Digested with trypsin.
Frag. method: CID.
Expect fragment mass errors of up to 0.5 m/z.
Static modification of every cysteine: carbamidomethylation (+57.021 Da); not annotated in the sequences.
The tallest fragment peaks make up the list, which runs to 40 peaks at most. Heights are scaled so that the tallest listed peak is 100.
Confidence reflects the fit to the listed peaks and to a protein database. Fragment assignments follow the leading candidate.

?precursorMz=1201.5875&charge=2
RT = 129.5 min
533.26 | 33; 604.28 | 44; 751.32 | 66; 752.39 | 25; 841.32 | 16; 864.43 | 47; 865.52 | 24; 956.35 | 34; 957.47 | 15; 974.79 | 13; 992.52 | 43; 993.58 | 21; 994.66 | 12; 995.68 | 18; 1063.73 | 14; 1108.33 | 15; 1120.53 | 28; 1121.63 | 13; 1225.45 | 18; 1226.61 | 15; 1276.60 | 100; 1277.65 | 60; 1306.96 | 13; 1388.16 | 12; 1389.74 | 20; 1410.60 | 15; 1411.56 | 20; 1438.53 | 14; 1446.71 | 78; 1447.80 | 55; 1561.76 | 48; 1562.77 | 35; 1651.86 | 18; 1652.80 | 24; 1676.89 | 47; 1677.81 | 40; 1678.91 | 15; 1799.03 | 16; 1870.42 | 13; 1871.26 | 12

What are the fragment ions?
533.26 -> y5 | 604.28 -> y6 +A | 751.32 -> y7 +F | 864.43 -> y8 +L | 992.52 -> y9 +Q | 1120.53 -> y10 +Q | 1276.60 -> y12 +VG | 1389.74 -> y13 +L | 1446.71 -> y14 +G | 1561.76 -> y15 +D | 1676.89 -> y16 +D | 841.32 -> b7 | 956.35 -> b8 +D | 1225.45 -> b11 +GLV | 1410.60 -> b13 +GQ | 1651.86 -> b15 +QL | 1108.33 -> b10-H2O | 752.39 -> y7 isotope | 865.52 -> y8 isotope | 957.47 -> b8 isotope | 993.58 -> y9 isotope | 1121.63 -> y10 isotope | 1226.61 -> b11 isotope | 1277.65 -> y12 isotope | 1447.80 -> y14 isotope | 1562.77 -> y15 isotope | 1677.81 -> y16 isotope

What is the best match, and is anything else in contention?
YGFNMIDDGLVGQQLFAGEATR
Probability correct: 0.85
Not ruled out: FGFNM[Oxidation]IDDGLVGQQLFAGEATR (0.05)
Different peptides fit this precursor.

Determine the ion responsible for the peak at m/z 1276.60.
At m/z 1276.60: y12, corresponding to the last 12 residues (VGQQLFAGEATR), charge 1+.

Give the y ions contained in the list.
y5, y6, y7, y8, y9, y10, y12, y13, y14, y15 and y16.

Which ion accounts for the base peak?
The signal at m/z 1276.60 corresponds to y12, namely the last 12 residues (VGQQLFAGEATR), charge 1+.

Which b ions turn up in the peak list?
b7, b8, b11, b13 and b15.